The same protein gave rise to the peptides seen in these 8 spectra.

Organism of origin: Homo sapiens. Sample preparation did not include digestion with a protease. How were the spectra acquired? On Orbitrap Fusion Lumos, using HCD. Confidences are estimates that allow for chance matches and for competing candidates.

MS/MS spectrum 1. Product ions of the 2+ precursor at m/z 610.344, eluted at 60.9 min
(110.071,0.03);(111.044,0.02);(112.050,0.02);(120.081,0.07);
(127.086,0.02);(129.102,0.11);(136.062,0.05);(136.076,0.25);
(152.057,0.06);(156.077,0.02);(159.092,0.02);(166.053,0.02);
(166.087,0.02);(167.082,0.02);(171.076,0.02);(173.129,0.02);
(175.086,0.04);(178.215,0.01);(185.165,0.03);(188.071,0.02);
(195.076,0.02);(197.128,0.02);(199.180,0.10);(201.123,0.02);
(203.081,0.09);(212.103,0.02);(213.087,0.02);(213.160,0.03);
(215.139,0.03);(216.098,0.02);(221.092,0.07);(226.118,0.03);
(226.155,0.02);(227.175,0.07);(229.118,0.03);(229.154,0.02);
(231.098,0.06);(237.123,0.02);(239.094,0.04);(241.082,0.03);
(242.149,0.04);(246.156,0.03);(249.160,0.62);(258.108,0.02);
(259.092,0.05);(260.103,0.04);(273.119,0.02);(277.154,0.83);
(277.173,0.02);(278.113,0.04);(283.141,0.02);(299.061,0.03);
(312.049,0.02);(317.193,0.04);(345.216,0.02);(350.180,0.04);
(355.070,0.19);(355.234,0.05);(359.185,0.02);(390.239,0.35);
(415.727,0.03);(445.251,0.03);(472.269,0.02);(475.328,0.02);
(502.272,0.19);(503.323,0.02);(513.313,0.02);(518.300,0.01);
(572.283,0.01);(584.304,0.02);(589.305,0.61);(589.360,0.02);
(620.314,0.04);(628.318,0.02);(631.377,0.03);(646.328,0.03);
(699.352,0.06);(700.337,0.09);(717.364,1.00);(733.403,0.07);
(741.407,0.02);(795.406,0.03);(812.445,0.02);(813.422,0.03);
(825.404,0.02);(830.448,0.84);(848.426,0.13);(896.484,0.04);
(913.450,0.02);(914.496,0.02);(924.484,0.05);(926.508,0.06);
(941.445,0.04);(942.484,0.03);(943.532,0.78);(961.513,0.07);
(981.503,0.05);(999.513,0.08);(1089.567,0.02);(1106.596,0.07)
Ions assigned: 246.16: y2 +RA; 317.19: y3 +A; 445.25: y4 +Q; 502.27: y5 +G; 589.31: y6 +S; 717.36: y7 +Q; 359.19: y7 2+; 830.45: y8 +L; 415.73: y8 2+; 943.53: y9 +L; 472.27: y9 2+; 1106.60: y10 +Y; 277.15: b2 +LY; 390.24: b3 +L; 503.32: b4 +L; 631.38: b5 +Q; 572.28: y6-NH3; 699.35: y7-H2O; 700.34: y7-NH3; 350.18: y7-H2O 2+; 813.42: y8-NH3; 926.51: y9-NH3; 1089.57: y10-NH3; 249.16: a2; 475.33: a4; 199.18: int. LL-CO; 216.10: int. QS; 227.18: int. LL; 242.15: int. LQ; 273.12: int. QSG; 355.23: int. LLQ; 518.30: int. YLLQ; 136.08: Imm-Y
Match: LYLLQSGQARA (high, 99%)

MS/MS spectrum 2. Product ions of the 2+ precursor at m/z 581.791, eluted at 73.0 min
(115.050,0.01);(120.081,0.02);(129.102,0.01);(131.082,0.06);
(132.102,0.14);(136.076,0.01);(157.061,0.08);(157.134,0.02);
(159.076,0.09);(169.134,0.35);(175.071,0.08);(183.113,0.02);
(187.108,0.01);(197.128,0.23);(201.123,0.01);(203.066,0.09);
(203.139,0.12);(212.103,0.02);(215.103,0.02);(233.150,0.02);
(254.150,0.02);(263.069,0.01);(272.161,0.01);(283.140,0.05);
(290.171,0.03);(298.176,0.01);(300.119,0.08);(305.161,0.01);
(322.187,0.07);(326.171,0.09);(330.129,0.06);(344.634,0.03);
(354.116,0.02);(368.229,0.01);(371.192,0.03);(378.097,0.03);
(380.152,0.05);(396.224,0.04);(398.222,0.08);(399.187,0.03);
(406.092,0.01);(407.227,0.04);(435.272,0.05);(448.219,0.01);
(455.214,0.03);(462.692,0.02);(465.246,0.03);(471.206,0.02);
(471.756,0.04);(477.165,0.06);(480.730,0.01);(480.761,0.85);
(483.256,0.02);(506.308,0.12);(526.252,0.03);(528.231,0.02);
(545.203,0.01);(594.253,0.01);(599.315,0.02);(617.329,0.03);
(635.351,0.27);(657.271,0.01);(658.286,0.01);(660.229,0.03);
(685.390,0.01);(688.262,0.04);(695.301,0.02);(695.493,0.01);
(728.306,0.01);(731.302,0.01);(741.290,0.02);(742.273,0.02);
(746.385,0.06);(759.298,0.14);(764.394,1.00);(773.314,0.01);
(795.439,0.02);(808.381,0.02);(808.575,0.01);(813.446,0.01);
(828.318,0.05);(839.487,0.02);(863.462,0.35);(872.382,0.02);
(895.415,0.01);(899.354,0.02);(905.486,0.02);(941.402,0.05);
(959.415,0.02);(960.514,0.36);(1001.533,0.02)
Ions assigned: 322.19: y2 +RF; 435.27: y3 +I; 506.31: y4 +A; 635.35: y5 +E; 764.39: y6 +E; 863.46: y7 +V; 960.51: y8 +P; 480.76: y8 2+; 203.07: b2 +SD; 300.12: b3 +P; 399.19: b4 +V; 528.23: b5 +E; 657.27: b6 +E; 728.31: b7 +A; 305.16: y2-NH3; 746.39: y6-H2O; 471.76: y8-H2O 2+; 175.07: a2; 371.19: a4; 169.13: int. PV-CO; 197.13: int. PV; 326.17: int. PVE; 455.21: int. PVEE; 526.25: int. PVEEA; 120.08: Imm-F
Match: SDPVEEAIRF (high, 99%)
Another precursor seems to contribute: VDDM[+15.9949]PNALSAL/2 at m/z 581.28, with 132.10: y1; 203.14: y2; 215.10: b2; 290.17: y3; 330.13: b3; 477.17: b4; 685.39: y7; 688.26: b6; 759.30: b7; 872.38: b8; 959.42: b9

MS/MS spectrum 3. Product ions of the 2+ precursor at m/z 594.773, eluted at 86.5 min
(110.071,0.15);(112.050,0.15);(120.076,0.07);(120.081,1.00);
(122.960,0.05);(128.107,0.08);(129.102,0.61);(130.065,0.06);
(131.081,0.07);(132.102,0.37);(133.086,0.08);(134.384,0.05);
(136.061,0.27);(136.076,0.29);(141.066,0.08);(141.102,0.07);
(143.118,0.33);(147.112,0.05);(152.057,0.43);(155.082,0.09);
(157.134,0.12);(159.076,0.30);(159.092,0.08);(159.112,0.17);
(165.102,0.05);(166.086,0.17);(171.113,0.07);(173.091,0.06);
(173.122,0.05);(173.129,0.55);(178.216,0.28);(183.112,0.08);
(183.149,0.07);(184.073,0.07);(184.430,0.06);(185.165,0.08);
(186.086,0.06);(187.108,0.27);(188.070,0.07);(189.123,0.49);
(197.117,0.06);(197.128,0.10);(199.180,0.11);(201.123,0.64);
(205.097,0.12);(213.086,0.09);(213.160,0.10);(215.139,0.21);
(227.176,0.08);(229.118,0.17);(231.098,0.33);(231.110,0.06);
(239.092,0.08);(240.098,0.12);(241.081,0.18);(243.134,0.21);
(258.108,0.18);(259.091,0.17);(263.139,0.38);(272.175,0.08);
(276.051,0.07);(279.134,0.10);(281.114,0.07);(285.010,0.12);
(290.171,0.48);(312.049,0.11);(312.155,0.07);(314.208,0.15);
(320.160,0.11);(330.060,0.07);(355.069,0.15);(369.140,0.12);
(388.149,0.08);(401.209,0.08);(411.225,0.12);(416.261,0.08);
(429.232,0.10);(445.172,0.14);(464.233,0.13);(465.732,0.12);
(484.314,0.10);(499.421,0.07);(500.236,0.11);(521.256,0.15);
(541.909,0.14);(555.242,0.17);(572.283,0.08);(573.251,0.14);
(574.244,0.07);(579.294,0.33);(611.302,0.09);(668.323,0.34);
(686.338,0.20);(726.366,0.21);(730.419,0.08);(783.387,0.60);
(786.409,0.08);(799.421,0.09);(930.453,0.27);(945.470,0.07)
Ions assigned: 166.09: y1 +F; 263.14: y2 +P; 320.16: y3 +G; 579.29: y5 +KM; 726.37: y6 +F; 783.39: y7 +G; 930.45: y8 +F; 465.73: y8 2+; 259.09: b2 +EE; 241.08: b2-H2O; 388.15: b3-H2O; 445.17: b4-H2O; 231.10: a2; 464.23: int. GFKM; 120.08: Imm-F
Match: EEFGFKMGPF (high, 99%)

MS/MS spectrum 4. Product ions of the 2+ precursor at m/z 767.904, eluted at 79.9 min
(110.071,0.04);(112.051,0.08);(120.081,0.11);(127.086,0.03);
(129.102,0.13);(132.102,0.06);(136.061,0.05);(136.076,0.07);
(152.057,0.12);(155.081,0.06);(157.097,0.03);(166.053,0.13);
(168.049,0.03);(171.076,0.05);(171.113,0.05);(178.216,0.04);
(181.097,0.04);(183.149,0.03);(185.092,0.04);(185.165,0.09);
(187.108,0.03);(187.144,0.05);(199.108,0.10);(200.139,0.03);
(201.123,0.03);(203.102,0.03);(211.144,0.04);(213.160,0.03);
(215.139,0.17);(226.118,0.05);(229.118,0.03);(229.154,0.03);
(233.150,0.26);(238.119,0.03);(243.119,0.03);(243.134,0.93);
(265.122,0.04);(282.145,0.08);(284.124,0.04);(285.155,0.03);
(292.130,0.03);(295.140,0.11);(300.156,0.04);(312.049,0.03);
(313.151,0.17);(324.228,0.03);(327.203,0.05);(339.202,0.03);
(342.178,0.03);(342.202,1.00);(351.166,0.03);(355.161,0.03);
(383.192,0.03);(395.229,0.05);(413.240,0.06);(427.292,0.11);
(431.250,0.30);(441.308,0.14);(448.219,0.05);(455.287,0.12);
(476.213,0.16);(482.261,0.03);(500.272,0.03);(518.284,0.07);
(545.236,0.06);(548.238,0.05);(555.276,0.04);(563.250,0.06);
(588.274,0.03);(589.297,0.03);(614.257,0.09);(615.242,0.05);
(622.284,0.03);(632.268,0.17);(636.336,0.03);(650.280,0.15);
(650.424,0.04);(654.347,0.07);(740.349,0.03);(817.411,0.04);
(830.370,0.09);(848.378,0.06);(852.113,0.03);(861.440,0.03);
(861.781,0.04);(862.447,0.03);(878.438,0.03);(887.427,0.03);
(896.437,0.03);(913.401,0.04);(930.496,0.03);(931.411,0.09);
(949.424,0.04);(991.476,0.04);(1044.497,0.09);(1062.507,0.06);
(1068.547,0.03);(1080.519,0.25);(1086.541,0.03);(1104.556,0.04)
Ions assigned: 132.10: y1 +I; 233.15: y2 +T; 431.25: y4 +PT; 518.28: y5 +S; 896.44: y8 +QYS; 1080.52: y10 +PS; 243.13: b2 +LE; 342.20: b3 +V; 455.29: b4 +I; 930.50: b8; 1104.56: b10 +SS; 413.24: y4-H2O; 500.27: y5-H2O; 1062.51: y10-H2O; 1086.54: b10-H2O; 215.14: a2; 427.29: a4; 157.10: int. PS-CO; 171.11: int. PT-CO; 181.10: int. PT-H2O; 183.15: int. IP-CO; 185.09: int. PS; 185.17: int. VI-CO; 199.11: int. PT; 201.12: int. EV-CO; 203.10: int. TT; 211.14: int. IP; 213.16: int. VI; 229.12: int. EV; 282.15: int. PTT-H2O; 292.13: int. QY; 295.14: int. PSQ-H2O; 300.16: int. PTT; 313.15: int. PSQ; 476.21: int. PSQY; 563.25: int. PSQYS; 650.28: int. PSQYSS; 136.08: Imm-Y
Match: LEVIPSQYSSPTTI (high, 99%)

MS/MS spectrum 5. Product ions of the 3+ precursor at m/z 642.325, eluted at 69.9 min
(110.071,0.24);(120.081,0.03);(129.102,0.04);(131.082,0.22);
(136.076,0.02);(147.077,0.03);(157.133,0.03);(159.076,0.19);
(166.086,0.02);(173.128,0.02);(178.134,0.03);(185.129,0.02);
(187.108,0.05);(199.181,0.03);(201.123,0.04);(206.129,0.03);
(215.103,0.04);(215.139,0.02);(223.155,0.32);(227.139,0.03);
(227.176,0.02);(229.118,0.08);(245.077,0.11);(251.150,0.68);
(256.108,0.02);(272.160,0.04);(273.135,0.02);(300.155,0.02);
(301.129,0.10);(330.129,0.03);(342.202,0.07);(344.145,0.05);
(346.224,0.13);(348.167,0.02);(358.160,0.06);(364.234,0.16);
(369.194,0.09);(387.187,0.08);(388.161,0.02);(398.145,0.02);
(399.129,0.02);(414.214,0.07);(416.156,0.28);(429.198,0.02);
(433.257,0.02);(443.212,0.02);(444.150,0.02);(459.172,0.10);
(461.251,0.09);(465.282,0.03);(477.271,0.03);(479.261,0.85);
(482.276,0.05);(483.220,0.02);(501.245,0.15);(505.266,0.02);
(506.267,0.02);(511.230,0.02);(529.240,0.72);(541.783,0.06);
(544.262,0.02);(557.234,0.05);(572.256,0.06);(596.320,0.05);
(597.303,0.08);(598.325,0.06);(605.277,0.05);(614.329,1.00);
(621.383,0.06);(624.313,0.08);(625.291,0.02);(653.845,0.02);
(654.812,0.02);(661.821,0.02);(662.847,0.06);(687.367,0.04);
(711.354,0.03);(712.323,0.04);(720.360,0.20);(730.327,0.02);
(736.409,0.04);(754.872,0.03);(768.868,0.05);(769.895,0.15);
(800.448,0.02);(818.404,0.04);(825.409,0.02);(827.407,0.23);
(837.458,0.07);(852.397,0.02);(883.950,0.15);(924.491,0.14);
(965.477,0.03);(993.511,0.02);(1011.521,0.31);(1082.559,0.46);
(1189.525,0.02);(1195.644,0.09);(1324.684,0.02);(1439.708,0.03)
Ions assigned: 465.28: y4; 621.38: y5 +R; 736.41: y6 +D; 837.46: y7 +T; 924.49: y8 +S; 1011.52: y9 +S; 506.27: y9 2+; 1082.56: y10 +A; 541.78: y10 2+; 1195.64: y11 +I; 598.33: y11 2+; 1324.68: y12 +E; 662.85: y12 2+; 1439.71: y13 +D; 720.36: y13 2+; 769.90: y14 2+ +V; 827.41: y15 2+ +D; 883.95: y16 2+ +L; 159.08: b2 +SA; 272.16: b3 +L; 387.19: b4 +D; 730.33: b7 +VDE; 993.51: y9-H2O; 653.85: y12-H2O 2+; 711.35: y13-H2O 2+; 818.40: y15-H2O 2+; 131.08: a2; 300.16: int. ALD; 330.13: int. DVD; 344.15: int. VDE; 358.16: int. DEI; 429.20: int. DEIA; 443.21: int. LDVD; 459.17: int. DVDE; 110.07: Imm-H
Match: SALDVDEIASSTDRPHLV (high, 99%)

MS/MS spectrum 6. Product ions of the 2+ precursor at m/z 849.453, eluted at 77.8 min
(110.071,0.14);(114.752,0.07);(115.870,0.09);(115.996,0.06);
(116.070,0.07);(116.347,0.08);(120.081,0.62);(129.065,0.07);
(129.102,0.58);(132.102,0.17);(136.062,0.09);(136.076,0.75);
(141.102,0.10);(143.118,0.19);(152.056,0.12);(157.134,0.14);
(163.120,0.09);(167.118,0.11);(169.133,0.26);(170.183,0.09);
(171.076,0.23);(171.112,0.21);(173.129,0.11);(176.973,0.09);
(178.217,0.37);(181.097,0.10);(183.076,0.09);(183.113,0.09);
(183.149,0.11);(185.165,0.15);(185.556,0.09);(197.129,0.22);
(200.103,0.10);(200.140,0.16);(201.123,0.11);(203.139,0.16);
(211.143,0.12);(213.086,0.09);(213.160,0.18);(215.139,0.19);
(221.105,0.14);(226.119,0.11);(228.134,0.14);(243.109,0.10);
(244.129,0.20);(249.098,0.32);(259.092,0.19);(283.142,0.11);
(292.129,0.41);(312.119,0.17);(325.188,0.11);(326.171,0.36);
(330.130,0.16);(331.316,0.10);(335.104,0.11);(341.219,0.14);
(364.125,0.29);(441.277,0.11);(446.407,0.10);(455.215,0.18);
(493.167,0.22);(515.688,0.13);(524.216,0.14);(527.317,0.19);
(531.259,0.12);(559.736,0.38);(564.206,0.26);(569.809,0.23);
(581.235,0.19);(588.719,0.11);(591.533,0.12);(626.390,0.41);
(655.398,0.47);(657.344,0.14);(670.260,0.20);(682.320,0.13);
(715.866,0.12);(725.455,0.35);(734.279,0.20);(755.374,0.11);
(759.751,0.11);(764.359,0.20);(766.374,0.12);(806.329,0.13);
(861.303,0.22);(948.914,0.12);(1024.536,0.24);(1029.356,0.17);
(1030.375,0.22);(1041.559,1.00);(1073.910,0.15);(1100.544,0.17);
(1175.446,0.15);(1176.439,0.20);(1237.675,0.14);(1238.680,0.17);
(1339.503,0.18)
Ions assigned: 132.10: y1 +I; 203.14: y2 +A; 657.34: y6; 171.11: b2 +GI; 527.32: b5 +LDK; 626.39: b6 +V; 725.46: b7 +V; 1041.56: b10 +NSD; 569.81: b11 2+ +P; 1237.68: b12 +V; 1024.54: b10-NH3; 143.12: a2; 1238.68: b12 isotope
Match: GILDKVVNSDPVEEAI (high, 99%)

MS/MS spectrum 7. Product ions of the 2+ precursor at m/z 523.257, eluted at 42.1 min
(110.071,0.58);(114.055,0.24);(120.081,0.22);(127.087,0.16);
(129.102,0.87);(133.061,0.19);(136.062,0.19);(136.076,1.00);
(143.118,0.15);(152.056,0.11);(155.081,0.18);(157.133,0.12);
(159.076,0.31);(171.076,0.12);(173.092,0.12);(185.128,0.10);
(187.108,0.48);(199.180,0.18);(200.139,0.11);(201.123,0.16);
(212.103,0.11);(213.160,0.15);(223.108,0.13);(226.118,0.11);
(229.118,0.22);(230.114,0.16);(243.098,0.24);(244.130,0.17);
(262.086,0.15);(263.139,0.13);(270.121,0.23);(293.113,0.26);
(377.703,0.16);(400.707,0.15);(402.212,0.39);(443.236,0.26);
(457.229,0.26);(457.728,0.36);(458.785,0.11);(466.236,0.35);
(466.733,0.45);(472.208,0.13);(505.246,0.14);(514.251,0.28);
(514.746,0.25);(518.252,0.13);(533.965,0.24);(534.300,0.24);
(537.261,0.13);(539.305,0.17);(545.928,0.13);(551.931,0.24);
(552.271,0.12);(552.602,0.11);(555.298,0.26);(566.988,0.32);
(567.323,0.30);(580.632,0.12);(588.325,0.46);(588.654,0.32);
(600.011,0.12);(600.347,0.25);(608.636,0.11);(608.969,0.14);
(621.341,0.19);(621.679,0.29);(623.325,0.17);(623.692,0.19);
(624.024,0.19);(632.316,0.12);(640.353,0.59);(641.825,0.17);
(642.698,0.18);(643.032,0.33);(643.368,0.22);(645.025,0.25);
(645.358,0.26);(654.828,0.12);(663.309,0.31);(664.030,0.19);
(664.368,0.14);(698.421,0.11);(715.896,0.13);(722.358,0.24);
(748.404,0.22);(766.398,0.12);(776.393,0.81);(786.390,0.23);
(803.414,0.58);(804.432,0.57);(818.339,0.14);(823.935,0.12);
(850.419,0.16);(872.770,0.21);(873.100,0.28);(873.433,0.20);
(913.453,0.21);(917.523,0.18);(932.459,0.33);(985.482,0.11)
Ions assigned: 133.06: y1 +N; 270.12: y2 +H; 539.31: y4 +RL; 640.35: y5 +T; 803.41: y6 +Y; 402.21: y6 2+; 932.46: y7 +E; 466.73: y7 2+; 114.06: b1 +[+42.0106]-A; 243.10: b2 +E; 663.31: b5 +YTR; 776.39: b6 +L; 913.45: b7 +H; 457.23: b7 2+; 623.33: y5-NH3; 786.39: y6-NH3; 457.73: y7-H2O 2+; 748.40: a6; 514.25: p-H2O 2+; 514.75: p-NH3 2+; 534.30: int. YTRL; 110.07: Imm-H; 136.08: Imm-Y
Match: [+42.0106]-AEYTRLHN (high, 99%)

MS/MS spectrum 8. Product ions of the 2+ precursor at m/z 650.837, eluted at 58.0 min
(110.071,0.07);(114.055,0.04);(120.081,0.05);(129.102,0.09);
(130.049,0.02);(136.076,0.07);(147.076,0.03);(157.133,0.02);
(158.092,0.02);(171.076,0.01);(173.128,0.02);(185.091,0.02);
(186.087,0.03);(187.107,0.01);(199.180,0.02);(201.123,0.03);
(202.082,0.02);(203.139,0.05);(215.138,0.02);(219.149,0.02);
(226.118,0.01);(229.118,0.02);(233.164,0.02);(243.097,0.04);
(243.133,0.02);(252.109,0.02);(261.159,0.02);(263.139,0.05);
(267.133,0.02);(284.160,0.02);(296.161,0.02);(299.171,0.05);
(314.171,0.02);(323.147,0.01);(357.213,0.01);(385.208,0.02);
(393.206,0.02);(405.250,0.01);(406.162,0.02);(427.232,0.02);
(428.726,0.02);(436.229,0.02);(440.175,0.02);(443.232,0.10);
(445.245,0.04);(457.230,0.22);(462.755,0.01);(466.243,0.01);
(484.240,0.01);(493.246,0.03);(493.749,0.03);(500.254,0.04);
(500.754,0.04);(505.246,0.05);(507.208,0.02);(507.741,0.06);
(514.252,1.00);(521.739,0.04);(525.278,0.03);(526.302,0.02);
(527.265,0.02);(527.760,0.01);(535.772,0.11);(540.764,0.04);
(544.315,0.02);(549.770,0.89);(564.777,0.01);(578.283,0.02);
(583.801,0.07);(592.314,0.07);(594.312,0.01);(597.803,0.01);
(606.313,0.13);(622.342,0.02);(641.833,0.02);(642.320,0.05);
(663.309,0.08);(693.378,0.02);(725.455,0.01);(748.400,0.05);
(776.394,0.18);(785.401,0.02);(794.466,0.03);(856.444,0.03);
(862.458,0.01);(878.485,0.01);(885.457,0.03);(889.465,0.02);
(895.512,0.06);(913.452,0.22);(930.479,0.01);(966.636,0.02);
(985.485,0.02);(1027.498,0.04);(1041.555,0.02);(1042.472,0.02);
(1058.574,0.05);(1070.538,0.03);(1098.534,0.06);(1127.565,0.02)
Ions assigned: 203.14: y2 +LA; 525.28: y5 +HNA; 794.47: y7 +RL; 895.51: y8 +T; 1058.57: y9 +Y; 594.31: y10 2+ +E; 114.06: b1 +[+42.0106]-A; 243.10: b2 +E; 406.16: b3 +Y; 507.21: b4 +T; 663.31: b5 +R; 776.39: b6 +L; 913.45: b7 +H; 457.23: b7 2+; 1027.50: b8 +N; 514.25: b8 2+; 1098.53: b9 +A; 549.77: b9 2+; 606.31: b10 2+ +L; 878.49: y8-NH3; 1041.56: y9-NH3; 505.25: b8-H2O 2+; 540.76: b9-H2O 2+; 597.80: b10-NH3 2+; 748.40: a6; 885.46: a7; 1070.54: a9; 641.83: p-H2O 2+; 642.32: p-NH3 2+; 158.09: int. NA-CO; 186.09: int. NA; 252.11: int. HN; 299.17: int. NAL; 323.15: int. HNA; 436.23: int. LHNA; 110.07: Imm-H; 136.08: Imm-Y
Match: [+42.0106]-AEYTRLHNALA (high, 99%)

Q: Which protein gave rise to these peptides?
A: Peroxisomal bifunctional enzyme (EHHADH, Q08426).

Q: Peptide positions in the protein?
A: AEYTRLHN (2-9), AEYTRLHNALA (2-12), GILDKVVNSDPVEEAI (167-182), SDPVEEAIRF (175-184), LYLLQSGQARA (257-267), SALDVDEIASSTDRPHLV (411-428), LEVIPSQYSSPTTI (443-456), EEFGFKMGPF (510-519).

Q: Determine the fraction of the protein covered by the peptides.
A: Covered residues: 82/723 (11%).